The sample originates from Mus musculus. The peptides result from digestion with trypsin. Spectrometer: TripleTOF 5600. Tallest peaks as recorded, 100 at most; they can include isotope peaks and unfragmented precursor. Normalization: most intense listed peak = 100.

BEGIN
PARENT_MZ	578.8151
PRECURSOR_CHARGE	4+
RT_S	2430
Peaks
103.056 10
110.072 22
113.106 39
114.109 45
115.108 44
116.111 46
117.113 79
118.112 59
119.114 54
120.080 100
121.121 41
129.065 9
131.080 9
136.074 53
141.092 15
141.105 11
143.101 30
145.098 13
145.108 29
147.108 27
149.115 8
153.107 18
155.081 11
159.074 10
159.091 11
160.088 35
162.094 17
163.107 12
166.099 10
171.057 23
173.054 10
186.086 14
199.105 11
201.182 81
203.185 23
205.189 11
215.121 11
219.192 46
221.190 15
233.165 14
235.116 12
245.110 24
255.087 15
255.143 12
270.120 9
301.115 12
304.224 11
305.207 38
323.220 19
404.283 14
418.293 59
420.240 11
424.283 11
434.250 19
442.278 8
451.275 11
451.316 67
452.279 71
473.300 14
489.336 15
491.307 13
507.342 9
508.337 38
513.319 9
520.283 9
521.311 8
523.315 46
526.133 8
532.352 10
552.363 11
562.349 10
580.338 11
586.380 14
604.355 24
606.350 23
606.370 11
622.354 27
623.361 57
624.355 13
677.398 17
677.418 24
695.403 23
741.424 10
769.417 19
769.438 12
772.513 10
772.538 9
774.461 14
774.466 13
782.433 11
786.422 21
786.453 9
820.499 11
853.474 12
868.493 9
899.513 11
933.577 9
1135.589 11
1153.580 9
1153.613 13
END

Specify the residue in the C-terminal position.
Residue: lysine (K).

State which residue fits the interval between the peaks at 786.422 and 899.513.
They sit 113.091 apart, and that matches leucine or isoleucine (L/I) (residue mass 113.084).

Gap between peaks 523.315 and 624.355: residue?
The observed gap, 101.040, agrees with the residue mass of threonine (T), 101.048.

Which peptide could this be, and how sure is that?
#1 [iTRAQ8plex]-FATASADGQIFIYDGK[iTRAQ8plex]	near certain

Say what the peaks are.
451.316  y1
508.337  y2
623.361  y3
786.422  y4
899.513  y5
452.279  b1
523.315  b2
624.355  b3
695.403  b4
782.433  b5
853.474  b6
1153.580  b9
491.307  y2-NH3
769.417  y4-NH3
606.350  b3-H2O
677.398  b4-H2O
1135.589  b9-H2O
424.283  a1
301.115  int(DGQ)
136.074  imm(Y)
113.106  reporter
114.109  reporter
115.108  reporter
116.111  reporter
117.113  reporter
118.112  reporter
119.114  reporter
121.121  reporter

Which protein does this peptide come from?
WD repeat-containing protein 1 (Wdr1, O88342), residues 204 to 219.

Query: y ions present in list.
y1, y2, y3, y4 and y5.

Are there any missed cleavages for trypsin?
There are none.

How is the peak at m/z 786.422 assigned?
The ion y4 gives the peak at m/z 786.422; it corresponds to the last 4 residues (YDGK), charge 1+.